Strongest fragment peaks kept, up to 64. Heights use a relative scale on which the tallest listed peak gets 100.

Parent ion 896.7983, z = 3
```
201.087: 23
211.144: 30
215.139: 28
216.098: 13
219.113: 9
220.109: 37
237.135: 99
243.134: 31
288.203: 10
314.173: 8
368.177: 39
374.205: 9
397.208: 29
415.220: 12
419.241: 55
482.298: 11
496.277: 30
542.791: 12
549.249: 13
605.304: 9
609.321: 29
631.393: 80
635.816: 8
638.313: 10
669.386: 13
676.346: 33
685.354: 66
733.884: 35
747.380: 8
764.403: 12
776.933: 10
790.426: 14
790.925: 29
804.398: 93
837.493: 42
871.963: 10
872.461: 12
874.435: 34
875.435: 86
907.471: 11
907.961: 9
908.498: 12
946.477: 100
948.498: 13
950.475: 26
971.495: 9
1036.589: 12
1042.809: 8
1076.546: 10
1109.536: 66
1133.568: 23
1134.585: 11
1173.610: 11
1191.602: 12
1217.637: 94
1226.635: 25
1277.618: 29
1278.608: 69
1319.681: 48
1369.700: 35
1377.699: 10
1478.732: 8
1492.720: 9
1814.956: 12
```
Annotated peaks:
m/z 419.241: y3 +FPR
m/z 605.304: y5 +AD
m/z 676.346: y6 +A
m/z 747.380: y7 +A
m/z 804.398: y8 +G
m/z 875.435: y9 +A
m/z 946.477: y10 +A
m/z 1109.536: y11 +Y
m/z 1319.681: y13 +PL
m/z 1814.956: y18
m/z 907.961: y18^2+
m/z 1226.635: y24^2+
m/z 237.135: b2 +VH
m/z 368.177: b3 +M
m/z 220.109: b4^2+ +A
m/z 874.435: b8
m/z 971.495: b9 +P
m/z 542.791: b10^2+ +I
m/z 1369.700: b13 +LGD
m/z 685.354: b13^2+
m/z 733.884: b14^2+ +P
m/z 790.426: b15^2+ +L
m/z 871.963: b16^2+ +Y
m/z 907.471: b17^2+ +A
m/z 1217.637: y24-H2O^2+
m/z 211.144: internal PI
m/z 374.205: internal PLY
m/z 496.277: internal PILGD
m/z 872.461: b16^2+ M+1
Shortlist:
#1 VHMAQLGHPILGDPLYAAGAAADFPR, probability 99%
Chemical formula: C122H186N34O33S; Monoisotopic mass: 2687.3642 Da; Mass error: +3.3 ppm; Matched intensity: 62%; Stretches of unproven order: V1-H2, Q5-H8, L11-D13, A22-D23, F24-R26

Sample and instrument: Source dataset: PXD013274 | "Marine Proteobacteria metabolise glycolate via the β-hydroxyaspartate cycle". Sampled organism(s): Paracoccus denitrificans PD1222. Sample conditions: strain: PD1222; material: cells; time: mid-exponential phase; extract: SDS lysate, tryptic peptides (SP3). Protease for the digest: trypsin. These spectra were measured on Q Exactive.